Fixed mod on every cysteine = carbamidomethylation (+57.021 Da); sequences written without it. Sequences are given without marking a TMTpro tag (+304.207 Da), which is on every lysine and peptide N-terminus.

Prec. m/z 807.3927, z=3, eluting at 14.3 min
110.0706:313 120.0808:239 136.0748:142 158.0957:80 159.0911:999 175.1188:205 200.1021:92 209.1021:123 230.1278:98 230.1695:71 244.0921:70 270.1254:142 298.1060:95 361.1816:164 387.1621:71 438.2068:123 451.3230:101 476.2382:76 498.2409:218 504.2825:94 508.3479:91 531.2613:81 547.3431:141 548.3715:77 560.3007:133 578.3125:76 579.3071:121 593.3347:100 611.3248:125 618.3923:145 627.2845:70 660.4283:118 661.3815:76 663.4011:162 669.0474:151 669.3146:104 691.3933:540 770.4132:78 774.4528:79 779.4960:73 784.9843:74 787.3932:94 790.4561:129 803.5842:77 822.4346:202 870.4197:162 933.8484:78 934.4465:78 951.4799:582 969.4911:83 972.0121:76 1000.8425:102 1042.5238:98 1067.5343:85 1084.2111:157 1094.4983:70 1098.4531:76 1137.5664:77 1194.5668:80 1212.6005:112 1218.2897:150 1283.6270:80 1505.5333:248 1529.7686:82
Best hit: GESLMEWAENVMQIHADR
Confidence: very strong, 99%
PTMs: only the fixed ones
Elemental formula: C97[13C]7H163N27[15N]2O33S2
Calculated monoisotopic mass: 2419.1585 Da
Mass error: -0.9 ppm
Explained intensity: 50%
Protein: E3 ubiquitin-protein ligase HECTD1 (HECTD1, Q9ULT8)
Position in protein: 2138-2155
Neutral mass: 2419.156 Da
Peaks accounted for: imm. H (110.0706); imm. W (159.0911); y1 (175.1188); internal HA (209.1021); internal EN (244.0921); y3 (361.1816); y8-H2O^2 (476.2382); y4 (498.2409); b3-H2O (560.3007); b3 (578.3125); y5 (611.3248); a4 (663.4011); b4 (691.3933); b5 (822.4346); y7 (870.4197); b6 (951.4799); y8 (969.4911); b7 (1137.5664); y10-H2O (1194.5668); y10 (1212.6005); y11 (1283.6270)

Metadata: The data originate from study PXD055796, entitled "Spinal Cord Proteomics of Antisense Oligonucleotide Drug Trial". In terms of species, the sample is from Homo sapiens. Sample details: run type: fraction series; material: spinal cord tissue; extract: high-pH reversed-phase peptide fraction; fraction: 87. Protease used: trypsin. Measured on Orbitrap Astral (HCD).